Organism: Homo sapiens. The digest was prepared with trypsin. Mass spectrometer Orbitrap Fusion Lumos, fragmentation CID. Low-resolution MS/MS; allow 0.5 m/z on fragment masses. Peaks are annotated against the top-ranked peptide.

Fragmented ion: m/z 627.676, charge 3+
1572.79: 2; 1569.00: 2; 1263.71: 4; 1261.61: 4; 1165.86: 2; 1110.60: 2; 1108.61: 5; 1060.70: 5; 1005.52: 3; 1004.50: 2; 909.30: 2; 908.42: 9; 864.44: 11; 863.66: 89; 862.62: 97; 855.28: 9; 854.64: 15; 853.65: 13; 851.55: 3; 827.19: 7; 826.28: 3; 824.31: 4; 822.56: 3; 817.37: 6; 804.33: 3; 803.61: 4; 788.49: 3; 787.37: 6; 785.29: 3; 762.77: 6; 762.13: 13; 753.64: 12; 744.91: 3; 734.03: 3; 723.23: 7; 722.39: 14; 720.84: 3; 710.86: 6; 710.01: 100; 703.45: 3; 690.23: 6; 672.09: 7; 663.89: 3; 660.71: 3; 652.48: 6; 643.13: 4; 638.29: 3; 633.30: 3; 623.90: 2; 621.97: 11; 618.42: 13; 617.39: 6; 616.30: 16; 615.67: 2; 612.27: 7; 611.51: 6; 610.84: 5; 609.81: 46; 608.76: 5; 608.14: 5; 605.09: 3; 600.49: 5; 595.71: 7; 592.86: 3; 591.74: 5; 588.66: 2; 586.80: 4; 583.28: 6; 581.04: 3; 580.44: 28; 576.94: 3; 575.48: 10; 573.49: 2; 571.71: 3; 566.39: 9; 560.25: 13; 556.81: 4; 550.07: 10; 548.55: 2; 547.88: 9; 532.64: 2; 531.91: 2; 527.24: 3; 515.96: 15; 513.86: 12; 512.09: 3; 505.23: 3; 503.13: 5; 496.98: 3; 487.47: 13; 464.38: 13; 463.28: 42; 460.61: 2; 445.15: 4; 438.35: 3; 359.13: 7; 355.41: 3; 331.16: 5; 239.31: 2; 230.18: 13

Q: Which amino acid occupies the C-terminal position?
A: K (lysine).

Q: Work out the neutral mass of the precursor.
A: Evaluating 3 × (m/z − 1.00728) gives 1880.006 Da.

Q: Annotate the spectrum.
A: 331.16 a1, 359.13 b1, 463.28 y2, 464.38 y2 13C, 487.47 b4^2+, 515.96 b5^2+, 560.25 y3-H2O, 580.44 b6^2+, 616.30 b3, 617.39 b3 13C, 621.97 parent-H2O^3+, 633.30 y8^2+, 652.48 b8^2+, 710.01 b9^2+, 722.39 y5, 723.23 y5 13C, 753.64 b10^2+ or y10-NH3^2+, 762.13 y10^2+, 851.55 y6, 908.42 y7, 909.30 y7 13C

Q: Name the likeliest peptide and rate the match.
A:
1. (+229.16)-EQEK(+229.16)GEGSDSK(+229.16) - very strong

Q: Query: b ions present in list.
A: b1, b3, b4, b5, b6, b8 and b9.